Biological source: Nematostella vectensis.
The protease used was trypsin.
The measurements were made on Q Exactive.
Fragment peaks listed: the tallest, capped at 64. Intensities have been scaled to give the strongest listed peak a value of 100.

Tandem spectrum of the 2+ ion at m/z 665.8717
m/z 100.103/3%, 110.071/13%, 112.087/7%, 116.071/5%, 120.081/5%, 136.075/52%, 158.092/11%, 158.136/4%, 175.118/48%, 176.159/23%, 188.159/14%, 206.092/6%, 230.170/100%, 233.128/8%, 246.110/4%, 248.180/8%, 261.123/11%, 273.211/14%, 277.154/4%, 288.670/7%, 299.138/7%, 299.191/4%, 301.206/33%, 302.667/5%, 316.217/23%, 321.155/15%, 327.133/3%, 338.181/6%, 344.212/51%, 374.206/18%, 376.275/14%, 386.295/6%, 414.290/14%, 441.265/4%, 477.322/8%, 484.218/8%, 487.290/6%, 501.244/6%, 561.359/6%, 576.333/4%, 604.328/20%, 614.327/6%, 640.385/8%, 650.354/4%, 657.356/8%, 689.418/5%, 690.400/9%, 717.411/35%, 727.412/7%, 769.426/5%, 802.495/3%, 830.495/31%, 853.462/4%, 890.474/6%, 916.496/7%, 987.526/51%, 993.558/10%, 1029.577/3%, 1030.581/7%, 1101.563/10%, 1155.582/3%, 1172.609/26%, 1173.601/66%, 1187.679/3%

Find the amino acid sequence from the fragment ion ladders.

The precursor appears at m/z 665.8717 with charge 2+; its neutral mass is 1329.729 Da.

Start at 19.018 (water plus a proton) and follow the y series from the C-terminus:
y1 175.118: +156.100 = R
y2 338.181: +163.063 = Y
y3 501.244: +163.063 = Y
y4 614.327: +113.083 = L/I
y5 727.412: +113.085 = L/I
y6 890.474: +163.062 = Y
y7 987.526: +97.052 = P
How far from the last y ion to MH+? 343.21 = N with the terminal +229.16

Reading the b ions from the N-terminus, with a proton (1.007) as the start:
b1 344.212: +343.205 = N with the terminal +229.16
b2 441.265: +97.053 = P
b3 604.328: +163.063 = Y
b4 717.411: +113.083 = L/I
b5 830.495: +113.084 = L/I
b6 993.558: +163.063 = Y
How far from the last b ion to MH+ minus water? 319.17 = possibly R + Y (order not shown)

The matched sequence, [TMT6plex]-NPYLLYYR, has a theoretical mass of 1329.728 Da. Caveat: nothing in these steps tells L from I.

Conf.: 0.99
Annotated peaks: 112.087 [R-NH3 immonium], 136.075 [Y immonium], 158.092 [y1-NH3], 175.118 [y1], 230.170 [tag ion], 233.128 [internal PY-CO], 261.123 [internal PY], 277.154 [internal YL], 299.138 [internal YY-CO], 316.217 [a1], 321.155 [y2-NH3], 327.133 [internal YY], 338.181 [y2], 344.212 [b1], 374.206 [internal PYL], 441.265 [b2], 484.218 [y3-NH3], 487.290 [internal PYLL], 501.244 [y3], 576.333 [a3], 604.328 [b3], 614.327 [y4], 650.354 [internal PYLLY], 657.356 [precursor-NH3++], 689.418 [a4], 717.411 [b4], 727.412 [y5], 802.495 [a5], 830.495 [b5], 890.474 [y6], 987.526 [y7], 993.558 [b6]